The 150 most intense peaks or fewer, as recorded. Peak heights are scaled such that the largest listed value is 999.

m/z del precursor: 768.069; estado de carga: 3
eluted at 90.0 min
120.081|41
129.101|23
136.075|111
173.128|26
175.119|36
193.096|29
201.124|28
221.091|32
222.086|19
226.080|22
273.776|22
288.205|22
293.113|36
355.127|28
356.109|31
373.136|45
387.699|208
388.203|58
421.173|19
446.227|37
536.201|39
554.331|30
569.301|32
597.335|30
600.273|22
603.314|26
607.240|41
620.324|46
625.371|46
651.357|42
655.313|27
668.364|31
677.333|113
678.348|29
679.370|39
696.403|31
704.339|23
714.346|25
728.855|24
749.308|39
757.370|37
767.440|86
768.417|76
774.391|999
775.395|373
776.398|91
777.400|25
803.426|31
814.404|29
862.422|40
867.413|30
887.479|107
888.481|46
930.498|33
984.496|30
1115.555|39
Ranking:
1) VVNQLAAAYEQDLLPGGC(pam)TLR (prob. 0.70)
2) none of these (prob. 0.30)
Assigned peaks: Y immonium 136.075, y1 175.119, y2 288.205, internal YE 293.113, internal EQD-H2O 355.127, internal EQD 373.136, y7(2+) 387.699, y7(2+) iso1 388.203, internal YEQ 421.173, internal YEQD 536.201, b5 554.331, y5 620.324, b6 625.371, y6 677.333, y12-NH3(2+) 678.348, b7-NH3 679.370, b7 696.403, y7-NH3 757.370, y7 774.391, y7 iso1 775.395, y7 iso2 776.398, y7 iso3 777.400, y8 887.479, y8 iso1 888.481, b9 930.498

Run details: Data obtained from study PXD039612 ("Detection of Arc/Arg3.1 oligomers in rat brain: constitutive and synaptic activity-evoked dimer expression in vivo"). The sample is from Rattus norvegicus. Proteins were cut into peptides with trypsin. MS instrument: Orbitrap Exploris 480 | fragmentation: HCD.